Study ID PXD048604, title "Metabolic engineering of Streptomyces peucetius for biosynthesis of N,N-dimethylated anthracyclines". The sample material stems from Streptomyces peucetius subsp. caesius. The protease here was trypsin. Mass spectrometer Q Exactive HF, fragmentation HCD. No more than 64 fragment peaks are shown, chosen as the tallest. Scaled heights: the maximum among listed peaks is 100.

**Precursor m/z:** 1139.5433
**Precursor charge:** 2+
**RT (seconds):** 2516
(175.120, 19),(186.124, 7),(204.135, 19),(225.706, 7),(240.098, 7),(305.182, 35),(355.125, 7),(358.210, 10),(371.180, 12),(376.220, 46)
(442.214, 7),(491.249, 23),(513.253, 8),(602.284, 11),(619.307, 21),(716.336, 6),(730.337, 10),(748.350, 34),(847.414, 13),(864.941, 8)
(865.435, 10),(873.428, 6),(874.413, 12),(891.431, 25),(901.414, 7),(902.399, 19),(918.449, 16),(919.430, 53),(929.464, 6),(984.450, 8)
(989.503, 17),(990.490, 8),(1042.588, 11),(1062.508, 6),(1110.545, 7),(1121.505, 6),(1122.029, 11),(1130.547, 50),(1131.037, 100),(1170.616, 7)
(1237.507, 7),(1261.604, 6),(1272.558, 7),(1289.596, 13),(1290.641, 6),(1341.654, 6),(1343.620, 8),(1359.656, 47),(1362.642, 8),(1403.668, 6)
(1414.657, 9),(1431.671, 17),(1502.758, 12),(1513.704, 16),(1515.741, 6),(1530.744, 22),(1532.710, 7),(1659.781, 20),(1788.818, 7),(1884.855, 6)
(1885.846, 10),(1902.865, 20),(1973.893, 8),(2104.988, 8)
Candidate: QYEEGRGVPC[+57.0215]IAAVEQDATGK (confidence 0.99)
Mods: carbamidomethylation on C10; Calculated monoisotopic mass: 2277.0696 Da; Precursor mass error: +1.1 ppm; Matched intensity: 80%; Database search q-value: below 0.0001; Protein match: Ketol-acid reductoisomerase (NADP(+)) (ilvC, A0ABY6IF96); Location: 157-177; Order taken from the database: Q1-E3, G5-R6, G7-V8, P9-I11, G20-K21
Ions assigned: 186.124 = y2-H2O+; 204.135 = y2+; 305.182 = y3+; 358.210 = y4-H2O+; 376.220 = y4+; 442.214 = int(PC[+57.0215]IA); 491.249 = y5+; 513.253 = int(PC[+57.0215]IAA); 602.284 = y6-NH3+; 619.307 = y6+; 716.336 = b13++; 730.337 = y7-H2O+; 748.350 = y7+; 847.414 = y8+; 864.941 = y17++; 891.431 = a8+; 901.414 = b8-H2O+; 902.399 = b8-NH3+; 918.449 = y9+; 919.430 = b8+; 929.464 = y18++; 989.503 = y10+; 1130.547 = prec-H2O++; 1131.037 = prec-NH3++; 1261.604 = a11+; 1272.558 = b11-NH3+; 1289.596 = b11+; 1341.654 = y13-H2O+; 1343.620 = b12-NH3+; 1359.656 = y13+; 1403.668 = a13+; 1414.657 = b13-NH3+; 1431.671 = b13+; 1513.704 = b14-NH3+; 1515.741 = y15+; 1530.744 = b14+; 1659.781 = b15+; 1884.855 = b17-H2O+; 1885.846 = b17-NH3+; 1902.865 = b17+; 1973.893 = b18+